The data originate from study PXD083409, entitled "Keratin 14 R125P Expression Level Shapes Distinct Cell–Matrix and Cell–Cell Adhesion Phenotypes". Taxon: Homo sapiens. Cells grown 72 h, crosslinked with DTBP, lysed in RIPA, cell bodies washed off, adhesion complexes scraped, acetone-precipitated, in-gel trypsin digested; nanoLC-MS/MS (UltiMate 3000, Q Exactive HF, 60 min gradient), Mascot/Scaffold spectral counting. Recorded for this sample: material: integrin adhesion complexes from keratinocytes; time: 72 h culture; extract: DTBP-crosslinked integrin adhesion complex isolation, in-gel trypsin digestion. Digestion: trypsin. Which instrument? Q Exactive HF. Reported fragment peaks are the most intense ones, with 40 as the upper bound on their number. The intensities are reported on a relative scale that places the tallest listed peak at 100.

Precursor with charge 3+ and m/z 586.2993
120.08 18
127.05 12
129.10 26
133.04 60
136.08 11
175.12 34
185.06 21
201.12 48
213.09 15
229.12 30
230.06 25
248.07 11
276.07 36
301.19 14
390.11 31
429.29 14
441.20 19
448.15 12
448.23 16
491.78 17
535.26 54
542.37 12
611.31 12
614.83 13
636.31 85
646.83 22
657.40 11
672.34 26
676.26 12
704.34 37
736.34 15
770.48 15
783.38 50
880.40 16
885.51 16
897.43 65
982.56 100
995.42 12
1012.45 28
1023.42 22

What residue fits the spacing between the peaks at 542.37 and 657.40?
Gap: 115.03 | Match: aspartate (D) | Residue mass: 115.03

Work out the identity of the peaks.
301.19 is y3 +GPK, 429.29 is y4 +K, 542.37 is y5 +I, 657.40 is y6 +D, 770.48 is y7 +L, 885.51 is y8 +D, 982.56 is y9 +P, 491.78 is y9^2+, 229.12 is b2 +VE, 676.26 is b6, 129.10 is y1-18, 201.12 is a2, 441.20 is internal PDLD, 448.15 is internal GDM[Oxidation]Q

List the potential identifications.
VEGDM[Oxidation]QVPDLDIKGPK
Certainty: almost certain

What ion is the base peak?
Assignment for m/z 982.56: y9, i.e. the last 9 residues (PDLDIKGPK), charge 1+.

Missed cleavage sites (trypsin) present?
1, located after K13.

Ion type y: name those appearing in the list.
y3, y4, y5, y6, y7, y8 and y9.